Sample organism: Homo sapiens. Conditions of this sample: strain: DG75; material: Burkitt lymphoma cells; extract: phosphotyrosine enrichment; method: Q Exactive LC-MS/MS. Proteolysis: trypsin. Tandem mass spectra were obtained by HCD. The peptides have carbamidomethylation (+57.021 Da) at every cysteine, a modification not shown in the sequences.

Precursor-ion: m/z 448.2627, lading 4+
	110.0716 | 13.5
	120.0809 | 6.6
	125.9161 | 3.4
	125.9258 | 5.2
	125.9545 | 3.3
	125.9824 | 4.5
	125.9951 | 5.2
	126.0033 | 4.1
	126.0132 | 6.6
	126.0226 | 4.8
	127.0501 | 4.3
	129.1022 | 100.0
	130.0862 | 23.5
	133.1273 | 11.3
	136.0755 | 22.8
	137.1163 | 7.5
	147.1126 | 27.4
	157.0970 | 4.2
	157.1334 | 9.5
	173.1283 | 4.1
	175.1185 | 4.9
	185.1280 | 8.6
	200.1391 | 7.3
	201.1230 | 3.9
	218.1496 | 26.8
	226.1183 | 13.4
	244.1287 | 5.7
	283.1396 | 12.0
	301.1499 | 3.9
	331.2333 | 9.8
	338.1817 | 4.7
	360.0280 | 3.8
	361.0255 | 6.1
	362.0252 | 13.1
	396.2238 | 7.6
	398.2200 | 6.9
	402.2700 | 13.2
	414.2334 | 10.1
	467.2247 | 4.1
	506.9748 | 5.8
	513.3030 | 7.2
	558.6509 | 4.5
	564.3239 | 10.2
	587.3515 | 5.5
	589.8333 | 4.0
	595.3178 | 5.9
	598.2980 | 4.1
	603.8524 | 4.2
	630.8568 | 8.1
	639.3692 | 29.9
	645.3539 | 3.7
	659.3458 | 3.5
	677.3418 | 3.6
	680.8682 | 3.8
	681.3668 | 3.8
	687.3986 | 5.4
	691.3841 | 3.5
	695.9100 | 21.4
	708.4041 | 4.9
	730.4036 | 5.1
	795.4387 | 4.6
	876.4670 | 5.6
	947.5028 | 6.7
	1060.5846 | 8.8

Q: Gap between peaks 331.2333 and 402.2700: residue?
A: Delta = 71.0367; match: alanine (A) (residue mass 71.0371).

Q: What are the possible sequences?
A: VGDKIATRKAYGQALAK
Confidence: 0.99
Also possible: none close

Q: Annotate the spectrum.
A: 129.10 is a2; 639.37 is y12^2; 147.11 is y1; 218.15 is y2; 130.09 is y1-NH3; 136.08 is Y immonium; 695.91 is y13^2; 402.27 is y4; 564.32 is y16^3; 414.23 is internal GDKI; 331.23 is y3; 157.13 is internal IA-CO; 185.13 is internal IA; 630.86 is b12^2; 200.14 is y2-H2O; 513.30 is b5; 506.97 is y14^3; 244.13 is a3; 587.35 is y6; 687.40 is y13-NH3^2; 730.40 is b14^2; 157.10 is b2; 603.85 is y11^2; 301.15 is internal GDK; 201.12 is y2-NH3

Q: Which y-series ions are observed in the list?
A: y1, y2, y3, y4, y6, y11, y12, y13, y14 and y16.

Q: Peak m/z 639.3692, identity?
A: The m/z 639.3692 peak is y12^2, meaning the last 12 residues (ATRKAYGQALAK), charge 2+.

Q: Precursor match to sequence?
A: Computed m/z 448.2625, giving +0.4 ppm error.

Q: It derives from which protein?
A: Transketolase (TKT, P29401), residues 311 to 327.